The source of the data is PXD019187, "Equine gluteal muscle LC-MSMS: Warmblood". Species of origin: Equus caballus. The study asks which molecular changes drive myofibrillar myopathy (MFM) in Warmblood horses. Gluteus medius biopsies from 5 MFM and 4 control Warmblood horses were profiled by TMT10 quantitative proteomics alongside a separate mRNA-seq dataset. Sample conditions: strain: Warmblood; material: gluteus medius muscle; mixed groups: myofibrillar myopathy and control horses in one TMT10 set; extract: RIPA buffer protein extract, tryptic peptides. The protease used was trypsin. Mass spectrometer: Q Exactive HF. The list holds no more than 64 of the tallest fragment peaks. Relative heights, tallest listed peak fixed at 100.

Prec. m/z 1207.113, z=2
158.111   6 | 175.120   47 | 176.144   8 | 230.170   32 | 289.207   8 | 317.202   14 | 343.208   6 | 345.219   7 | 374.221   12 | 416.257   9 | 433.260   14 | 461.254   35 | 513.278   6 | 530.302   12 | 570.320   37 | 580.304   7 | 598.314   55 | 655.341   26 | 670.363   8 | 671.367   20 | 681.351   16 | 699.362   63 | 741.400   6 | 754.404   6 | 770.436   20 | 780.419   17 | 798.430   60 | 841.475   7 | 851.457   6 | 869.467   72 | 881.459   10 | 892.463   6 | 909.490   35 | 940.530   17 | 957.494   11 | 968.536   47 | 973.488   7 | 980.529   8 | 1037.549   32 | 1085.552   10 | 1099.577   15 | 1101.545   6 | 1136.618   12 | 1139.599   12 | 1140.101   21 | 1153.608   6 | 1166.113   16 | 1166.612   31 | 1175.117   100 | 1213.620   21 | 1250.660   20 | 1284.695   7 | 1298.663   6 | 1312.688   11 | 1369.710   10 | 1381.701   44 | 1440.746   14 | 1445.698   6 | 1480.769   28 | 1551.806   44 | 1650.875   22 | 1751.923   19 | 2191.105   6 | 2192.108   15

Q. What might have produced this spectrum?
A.
1) [TMT6plex]-SGSHTVAVMNVGAPAAGM[Oxidation]NAAVR	0.99

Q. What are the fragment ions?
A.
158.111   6 ? | 175.120   47 y(1) | 176.144   8 ? | 230.170   32 tag ion | 289.207   8 a(1) | 317.202   14 b(1) | 343.208   6 ? | 345.219   7 ? | 374.221   12 b(2) | 416.257   9 y(4) | 433.260   14 a(3) | 461.254   35 b(3) | 513.278   6 y(5)-NH3 | 530.302   12 y(5) | 570.320   37 a(4) | 580.304   7 b(4)-H2O | 598.314   55 b(4) | 655.341   26 ? | 670.363   8 y(7)-CH4SO | 671.367   20 a(5) | 681.351   16 b(5)-H2O | 699.362   63 b(5) | 741.400   6 y(8)-CH4SO | 754.404   6 ? | 770.436   20 a(6) | 780.419   17 b(6)-H2O | 798.430   60 b(6) | 841.475   7 a(7) | 851.457   6 b(7)-H2O | 869.467   72 b(7) | 881.459   10 ? | 892.463   6 ? | 909.490   35 y(10)-CH4SO | 940.530   17 a(8) | 957.494   11 ? | 968.536   47 b(8) | 973.488   7 y(10) | 980.529   8 y(11)-CH4SO | 1037.549   32 y(12)-CH4SO | 1085.552   10 ? | 1099.577   15 b(9) | 1101.545   6 y(12) | 1136.618   12 y(13)-CH4SO | 1139.599   12 ? | 1140.101   21 ? | 1153.608   6 ? | 1166.113   16 ? | 1166.612   31 ? | 1175.117   100 parent-CH4SO(2+) | 1213.620   21 b(10) | 1250.660   20 y(14)-CH4SO | 1284.695   7 a(11) | 1298.663   6 ? | 1312.688   11 b(11) | 1369.710   10 b(12) | 1381.701   44 y(15)-CH4SO | 1440.746   14 b(13) | 1445.698   6 y(15) | 1480.769   28 y(16)-CH4SO | 1551.806   44 y(17)-CH4SO | 1650.875   22 y(18)-CH4SO | 1751.923   19 y(19)-CH4SO | 2191.105   6 ? | 2192.108   15 ?

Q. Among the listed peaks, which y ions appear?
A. y1, y4, y5, y10, y12 and y15.

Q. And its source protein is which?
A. ATP-dependent 6-phosphofructokinase, muscle type (PFKM, Q867C9), residues 398 to 420.

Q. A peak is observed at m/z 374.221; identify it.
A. The annotation at m/z 374.221 is b(2), which stands for the first 2 residues (SG), charge 1+.